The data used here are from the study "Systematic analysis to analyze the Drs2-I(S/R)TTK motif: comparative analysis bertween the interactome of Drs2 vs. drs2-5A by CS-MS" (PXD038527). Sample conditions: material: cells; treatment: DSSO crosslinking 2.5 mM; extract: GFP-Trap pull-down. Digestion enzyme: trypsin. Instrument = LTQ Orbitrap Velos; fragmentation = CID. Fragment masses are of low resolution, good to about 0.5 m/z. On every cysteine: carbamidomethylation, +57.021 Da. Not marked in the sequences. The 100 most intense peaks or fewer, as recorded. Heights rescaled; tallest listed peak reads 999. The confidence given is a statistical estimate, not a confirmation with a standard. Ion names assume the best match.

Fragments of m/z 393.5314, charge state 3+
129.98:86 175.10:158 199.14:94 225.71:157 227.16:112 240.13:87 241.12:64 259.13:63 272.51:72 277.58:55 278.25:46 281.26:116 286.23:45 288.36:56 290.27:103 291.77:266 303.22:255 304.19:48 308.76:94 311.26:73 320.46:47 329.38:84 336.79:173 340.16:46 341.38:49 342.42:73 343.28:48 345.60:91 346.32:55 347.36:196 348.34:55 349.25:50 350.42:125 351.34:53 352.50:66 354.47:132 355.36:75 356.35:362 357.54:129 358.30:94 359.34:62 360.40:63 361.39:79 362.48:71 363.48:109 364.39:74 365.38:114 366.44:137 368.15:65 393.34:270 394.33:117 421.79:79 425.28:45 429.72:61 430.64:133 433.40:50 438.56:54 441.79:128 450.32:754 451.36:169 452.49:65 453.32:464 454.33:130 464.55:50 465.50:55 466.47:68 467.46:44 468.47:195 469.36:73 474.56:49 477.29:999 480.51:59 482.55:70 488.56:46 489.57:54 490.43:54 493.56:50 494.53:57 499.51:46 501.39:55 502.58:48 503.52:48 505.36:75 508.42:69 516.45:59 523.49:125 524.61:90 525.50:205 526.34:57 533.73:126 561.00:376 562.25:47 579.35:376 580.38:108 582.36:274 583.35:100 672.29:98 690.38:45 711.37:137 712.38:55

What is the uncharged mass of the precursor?
The m/z less the proton mass (1.00728), all multiplied by 3, is 1177.572 Da.

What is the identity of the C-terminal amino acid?
That is arginine (R).

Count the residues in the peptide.
10 residues.

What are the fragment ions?
175.10 [y1 +R]; 303.22 [y2 +Q]; 450.32 [y3 +F]; 579.35 [y4 +E]; 525.50 [y9(2+)]; 329.38 [b3 +EKA]; 365.38 [b7(2+)]; 240.13 [b2-H2O]; 356.35 [b7-H2O(2+)]; 451.36 [y3 13C]; 580.38 [y4 13C]

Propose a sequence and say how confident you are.
EKAAAEEFQR
Match confidence: 99%
Could also be: -

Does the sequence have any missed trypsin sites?
Cleavage was missed after K2, for a total of 1.

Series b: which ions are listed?
b3 and b7.